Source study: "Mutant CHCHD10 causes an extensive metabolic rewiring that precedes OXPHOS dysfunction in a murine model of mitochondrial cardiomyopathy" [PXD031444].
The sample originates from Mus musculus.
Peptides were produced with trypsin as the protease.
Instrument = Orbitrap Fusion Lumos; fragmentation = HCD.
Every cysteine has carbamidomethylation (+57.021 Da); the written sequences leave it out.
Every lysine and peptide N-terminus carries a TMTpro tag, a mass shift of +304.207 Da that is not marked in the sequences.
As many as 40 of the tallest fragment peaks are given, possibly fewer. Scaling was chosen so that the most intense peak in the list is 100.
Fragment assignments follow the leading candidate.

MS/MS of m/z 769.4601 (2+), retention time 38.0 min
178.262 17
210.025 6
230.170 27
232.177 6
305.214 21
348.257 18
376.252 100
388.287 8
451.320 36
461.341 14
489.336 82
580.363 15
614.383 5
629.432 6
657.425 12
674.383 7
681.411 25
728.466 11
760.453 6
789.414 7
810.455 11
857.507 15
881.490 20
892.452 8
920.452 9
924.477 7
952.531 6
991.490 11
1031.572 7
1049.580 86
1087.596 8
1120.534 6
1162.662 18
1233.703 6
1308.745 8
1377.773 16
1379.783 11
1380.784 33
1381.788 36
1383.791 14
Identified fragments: y1 451.320 | y2 580.363 | y3 681.411 | y4 810.455 | y5 881.490 | y6 952.531 | y7 1049.580 | y8 1162.662 | b1 376.252 | b2 489.336 | b4 657.425 | b5 728.466 | b6 857.507 | b8 1087.596 | y7-18 1031.572 | a1 348.257 | a2 461.341 | a4 629.432 | p-18^2+ 760.453 | whole tag 305.214
Match: ALPAAETEK, probability 99%
Mods: only the fixed ones
Monoisotopic mass: 1536.9009 Da
Cleavages seen: 8 of 8
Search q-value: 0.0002
Organism: Mus musculus
Measured neutral mass: 1536.906 Da
Stretches of unproven order: none